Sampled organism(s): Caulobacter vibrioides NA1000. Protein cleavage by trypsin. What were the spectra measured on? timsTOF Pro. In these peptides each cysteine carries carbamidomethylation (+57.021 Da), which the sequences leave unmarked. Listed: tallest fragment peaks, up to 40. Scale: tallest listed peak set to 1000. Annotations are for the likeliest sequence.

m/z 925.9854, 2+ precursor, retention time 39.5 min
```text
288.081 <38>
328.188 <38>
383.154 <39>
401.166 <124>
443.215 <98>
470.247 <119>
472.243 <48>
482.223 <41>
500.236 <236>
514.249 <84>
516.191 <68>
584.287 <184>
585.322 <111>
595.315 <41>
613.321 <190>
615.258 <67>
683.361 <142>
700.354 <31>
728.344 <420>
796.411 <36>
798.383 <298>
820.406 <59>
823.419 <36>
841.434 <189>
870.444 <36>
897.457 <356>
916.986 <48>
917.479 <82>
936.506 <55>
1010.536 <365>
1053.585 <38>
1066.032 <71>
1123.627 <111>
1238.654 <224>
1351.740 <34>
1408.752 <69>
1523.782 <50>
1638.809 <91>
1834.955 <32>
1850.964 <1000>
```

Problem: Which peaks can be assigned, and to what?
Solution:
m/z 1850.96: parent
m/z 728.34: b7
m/z 1010.54: y9
m/z 897.46: y8
m/z 798.38: y7
m/z 500.24: b5
m/z 1238.65: y11
m/z 613.32: b6
m/z 841.43: b8
m/z 584.29: y5
m/z 683.36: y6
m/z 401.17: DDGI internal
m/z 470.25: y4
m/z 1123.63: y10
m/z 585.32: a6
m/z 443.22: b4
m/z 1638.81: y15
m/z 917.48: parent-NH3²⁺
m/z 1408.75: y13
m/z 936.51: b9-H2O
m/z 1523.78: y14
m/z 916.99: parent-H2O²⁺
m/z 472.24: a5
m/z 595.32: b6-H2O
m/z 482.22: b5-H2O
m/z 288.08: DDG internal
m/z 1053.59: b10
m/z 328.19: b3
m/z 823.42: b8-H2O
m/z 1351.74: y12
m/z 700.35: a7

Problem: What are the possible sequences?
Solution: IVDDGIDILVDVNGHTR
Confidence in the match: confident

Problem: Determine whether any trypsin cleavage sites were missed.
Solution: Count: 0.